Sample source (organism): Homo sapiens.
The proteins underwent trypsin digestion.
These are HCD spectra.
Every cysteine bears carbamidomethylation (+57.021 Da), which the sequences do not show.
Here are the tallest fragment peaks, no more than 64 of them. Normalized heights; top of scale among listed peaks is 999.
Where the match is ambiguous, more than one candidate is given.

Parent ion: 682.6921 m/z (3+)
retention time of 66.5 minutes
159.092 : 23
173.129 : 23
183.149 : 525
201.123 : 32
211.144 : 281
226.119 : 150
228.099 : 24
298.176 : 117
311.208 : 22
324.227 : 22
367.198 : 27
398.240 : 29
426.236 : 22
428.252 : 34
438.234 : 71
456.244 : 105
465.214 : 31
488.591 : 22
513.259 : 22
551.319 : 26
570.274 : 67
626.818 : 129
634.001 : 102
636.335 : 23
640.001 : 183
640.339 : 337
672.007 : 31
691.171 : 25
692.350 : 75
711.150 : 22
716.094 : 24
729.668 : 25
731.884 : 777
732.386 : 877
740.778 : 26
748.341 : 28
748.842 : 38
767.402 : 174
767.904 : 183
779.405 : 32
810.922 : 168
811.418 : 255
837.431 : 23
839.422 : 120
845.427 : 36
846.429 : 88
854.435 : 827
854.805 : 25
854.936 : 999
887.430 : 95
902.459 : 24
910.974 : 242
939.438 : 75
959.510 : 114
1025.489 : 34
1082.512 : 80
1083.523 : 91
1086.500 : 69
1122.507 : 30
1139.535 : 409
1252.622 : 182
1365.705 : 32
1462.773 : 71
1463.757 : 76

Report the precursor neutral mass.
2045.054 Da, from (m/z − 1.00728) × 3.

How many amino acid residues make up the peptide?
20 residues in total.

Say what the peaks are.
y4 (465.214), y6 (692.350), y7 (839.422), y8 (1025.489), y9 (1082.512), y10 (1139.535), y10²⁺ (570.274), y11 (1252.622), y11²⁺ (626.818), y12 (1365.705), y13 (1462.773), y13²⁺ (731.884), y14²⁺ (767.402), y15²⁺ (810.922), y16²⁺ (854.435), y17²⁺ (910.974), y18²⁺ (959.510), y18³⁺ (640.001), b3 (226.119), b5 (426.236), b6 (513.259), y10-NH3 (1122.507), y16-H2O²⁺ (845.427), y17-NH3²⁺ (902.459), b17-NH3²⁺ (811.418), a5 (398.240), int LS-CO (173.129), int PL-CO (183.149), int LS (201.123), int PL (211.144), int PLS (298.176), int PIL (324.227), int PLSSA (456.244), Imm-W (159.092), y18³⁺ iso1 (640.339), y13²⁺ iso1 (732.386), y14²⁺ iso1 (767.904), y16²⁺ iso1 (854.936), y9 iso1 (1083.523)

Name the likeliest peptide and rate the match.
GAPLSSAPILGGWFGR(me)GCTK - 99%